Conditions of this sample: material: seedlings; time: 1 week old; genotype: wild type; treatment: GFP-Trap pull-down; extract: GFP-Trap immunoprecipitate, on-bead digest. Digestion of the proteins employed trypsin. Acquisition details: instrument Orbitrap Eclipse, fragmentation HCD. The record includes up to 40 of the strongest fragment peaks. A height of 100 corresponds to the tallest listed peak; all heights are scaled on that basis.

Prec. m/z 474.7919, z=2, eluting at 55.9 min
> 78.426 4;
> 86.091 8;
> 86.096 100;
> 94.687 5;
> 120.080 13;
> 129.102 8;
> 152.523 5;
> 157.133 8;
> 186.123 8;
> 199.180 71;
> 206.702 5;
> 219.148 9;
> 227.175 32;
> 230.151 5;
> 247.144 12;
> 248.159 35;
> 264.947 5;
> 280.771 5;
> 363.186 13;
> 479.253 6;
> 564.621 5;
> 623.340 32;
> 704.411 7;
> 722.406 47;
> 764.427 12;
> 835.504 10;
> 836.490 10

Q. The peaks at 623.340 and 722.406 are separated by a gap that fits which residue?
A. Peak-to-peak difference 99.066; matches valine (V), residue mass 99.068.

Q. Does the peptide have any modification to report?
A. None to report.

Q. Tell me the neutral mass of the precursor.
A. M = (m/z − 1.00728) × 2 = 947.569 Da.

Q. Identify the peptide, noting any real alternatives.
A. ILVFLDTK
Probability: 99%

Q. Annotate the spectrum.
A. 86.096: imm(L/I), 120.080: imm(F), 129.102: y1-18, 199.180: a2, 219.148: internal VF-28, 227.175: b2, 230.151: y2-18, 247.144: internal VF, 248.159: y2, 363.186: y3, 623.340: y5, 722.406: y6

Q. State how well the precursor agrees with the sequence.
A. The theoretical value, m/z 474.7919, yields a relative error of +0.1 ppm.

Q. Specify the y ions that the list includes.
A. y2, y3, y5 and y6.

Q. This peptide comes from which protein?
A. DEAD-box ATP-dependent RNA helicase 20 (RH20, Q9C718), residues 347 to 354 (not unique: other genes encoding it, 1).